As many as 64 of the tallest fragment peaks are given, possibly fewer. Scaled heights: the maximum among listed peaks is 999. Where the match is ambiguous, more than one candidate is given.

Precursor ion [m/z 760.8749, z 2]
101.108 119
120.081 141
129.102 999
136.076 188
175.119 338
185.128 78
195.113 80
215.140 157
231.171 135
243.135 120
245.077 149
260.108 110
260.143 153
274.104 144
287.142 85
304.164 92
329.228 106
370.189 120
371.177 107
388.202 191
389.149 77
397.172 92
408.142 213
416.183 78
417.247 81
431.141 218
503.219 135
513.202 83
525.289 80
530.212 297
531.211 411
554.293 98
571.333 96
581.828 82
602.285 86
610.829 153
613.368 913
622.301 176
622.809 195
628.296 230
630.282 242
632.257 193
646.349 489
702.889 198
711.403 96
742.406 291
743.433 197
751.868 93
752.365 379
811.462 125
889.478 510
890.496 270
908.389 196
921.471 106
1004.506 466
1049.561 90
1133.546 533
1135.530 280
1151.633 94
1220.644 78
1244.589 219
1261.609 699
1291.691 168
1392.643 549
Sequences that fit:
- KMQEDFEPVLER, 0.99
Modifications: none
Calculated monoisotopic mass: 1519.7341 Da
Intensity explained: 51%
Bonds covered: 11 of 11
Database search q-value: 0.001
Neutral mass: 1519.735 Da
Peak identities:
- y5+, 613.368
- y10+, 1261.609
- y11+, 1392.643
- y9+, 1133.546
- y7+, 889.478
- y8+, 1004.506
- p-NH3++, 752.365
- y1+, 175.119
- y6+, 742.406
- y10-NH3+, 1244.589
- b7+, 908.389
- b3+, 388.202
- y10-H2O++, 622.301
- LE-CO internal, 215.140
- b2+, 260.143
- ED internal, 245.077
- imm. F, 120.081
- b8++, 503.219
- b3-H2O+, 370.189
- LE internal, 243.135
- a1+, 101.108
- MQ internal, 260.108
- b3-NH3+, 371.177
- p-H2O++, 751.868
- y2+, 304.164
- y3+, 417.247
- MQE internal, 389.149

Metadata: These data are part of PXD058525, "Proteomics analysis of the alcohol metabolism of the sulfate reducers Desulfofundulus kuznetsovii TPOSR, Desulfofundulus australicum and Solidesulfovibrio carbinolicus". Conditions of this sample: organism: Desulfofundulus kuznetsovii; strain: TPOSR; material: cells; genotype: wild type; treatment: electron donor: butanol; dose: 5 mM; medium: sulfate basal medium with cobalt and vitamin B12; time: mid-exponential phase; setting: 55 °C. The proteins underwent trypsin digestion. The instrument in this experiment was Orbitrap Exploris 480; ions were fragmented by HCD.